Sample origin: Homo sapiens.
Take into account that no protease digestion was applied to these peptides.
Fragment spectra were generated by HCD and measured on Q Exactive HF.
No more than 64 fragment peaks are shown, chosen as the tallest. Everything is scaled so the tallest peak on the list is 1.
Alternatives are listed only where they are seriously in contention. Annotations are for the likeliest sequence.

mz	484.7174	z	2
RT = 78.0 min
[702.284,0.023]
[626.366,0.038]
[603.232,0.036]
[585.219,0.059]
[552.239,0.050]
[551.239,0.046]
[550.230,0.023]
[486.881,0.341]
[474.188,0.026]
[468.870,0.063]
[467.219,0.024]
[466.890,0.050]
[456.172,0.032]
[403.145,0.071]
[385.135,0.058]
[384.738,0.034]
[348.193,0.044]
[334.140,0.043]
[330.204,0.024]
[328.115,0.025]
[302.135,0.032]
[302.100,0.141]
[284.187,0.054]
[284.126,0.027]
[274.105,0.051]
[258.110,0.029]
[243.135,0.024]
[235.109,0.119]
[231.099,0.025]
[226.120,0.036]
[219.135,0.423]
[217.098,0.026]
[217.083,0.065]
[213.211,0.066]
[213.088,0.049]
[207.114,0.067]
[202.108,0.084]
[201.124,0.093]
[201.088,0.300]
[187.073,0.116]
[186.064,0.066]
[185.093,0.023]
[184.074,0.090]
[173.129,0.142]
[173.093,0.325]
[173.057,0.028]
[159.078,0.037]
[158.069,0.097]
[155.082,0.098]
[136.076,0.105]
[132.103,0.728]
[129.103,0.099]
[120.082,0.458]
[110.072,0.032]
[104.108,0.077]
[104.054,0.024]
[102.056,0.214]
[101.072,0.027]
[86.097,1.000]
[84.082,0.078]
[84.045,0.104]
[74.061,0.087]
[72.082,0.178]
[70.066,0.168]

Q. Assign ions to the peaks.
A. 132.10 = y1 +L, 219.14 = y2 +S, 201.09 = b2 +AE, 302.14 = b3 +T, 474.19 = b5 +DG, 603.23 = b6 +E, 201.12 = y2-H2O, 348.19 = y3-H2O, 284.13 = b3-H2O, 456.17 = b5-H2O, 585.22 = b6-H2O, 173.09 = a2, 159.08 = internal GE-CO, 173.06 = internal DG, 187.07 = internal GE, 207.11 = internal FS-CO, 213.09 = internal ET-H2O, 217.08 = internal TD, 217.10 = internal FS-H2O, 231.10 = internal ET, 235.11 = internal FS, 274.11 = internal TDG, 302.10 = internal DGE, 334.14 = internal GEF, 403.15 = internal ETDG, 74.06 = imm T, 84.05 = imm E-H2O, 86.10 = imm L/I, 102.06 = imm E, 120.08 = imm F

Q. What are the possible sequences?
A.
  AETDGEFSL - 99%

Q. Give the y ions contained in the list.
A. y1 and y2.

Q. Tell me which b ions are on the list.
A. b2, b3, b5 and b6.

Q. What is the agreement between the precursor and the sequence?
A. The calculated m/z is 484.7140, so the error is +7.0 ppm.